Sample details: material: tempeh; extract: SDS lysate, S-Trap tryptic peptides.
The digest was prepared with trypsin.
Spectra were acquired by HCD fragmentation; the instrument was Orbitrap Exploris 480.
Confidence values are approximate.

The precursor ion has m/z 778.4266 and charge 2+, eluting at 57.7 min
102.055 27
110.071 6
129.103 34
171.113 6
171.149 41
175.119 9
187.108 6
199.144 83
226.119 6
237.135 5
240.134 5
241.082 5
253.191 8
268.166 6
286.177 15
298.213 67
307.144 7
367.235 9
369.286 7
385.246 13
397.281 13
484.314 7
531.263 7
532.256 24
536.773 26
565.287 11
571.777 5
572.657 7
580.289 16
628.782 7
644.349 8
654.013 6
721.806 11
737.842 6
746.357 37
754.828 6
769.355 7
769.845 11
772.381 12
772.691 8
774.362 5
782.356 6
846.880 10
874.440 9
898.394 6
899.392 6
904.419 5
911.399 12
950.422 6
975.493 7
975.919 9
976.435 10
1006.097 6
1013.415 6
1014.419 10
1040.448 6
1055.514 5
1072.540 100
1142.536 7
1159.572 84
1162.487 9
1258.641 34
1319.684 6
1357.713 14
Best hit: VVVVSPTTEINQNR 99%
Formula: C66H114N20O23; Error: +1.3 ppm; Bonds covered: 9 of 13; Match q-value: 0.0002; Order not fixed by the main ion series: T8-E9, N11-N13
Peak identities: imm. E (102.06) | a2 (171.15) | y1 (175.12) | internal VS (187.11) | b2 (199.14) | internal VVS-H2O (268.17) | internal VVS (286.18) | b3 (298.21) | a4 (369.29) | internal VVVS (385.25) | b4 (397.28) | b5 (484.31) | y4 (531.26) | y9++ (536.77) | y10-NH3++ (571.78) | y10++ (580.29) | y5 (644.35) | y7 (874.44) | y8 (975.49) | y9-NH3 (1055.51) | y9 (1072.54) | y10-NH3 (1142.54) | y10 (1159.57) | y11 (1258.64) | y12 (1357.71)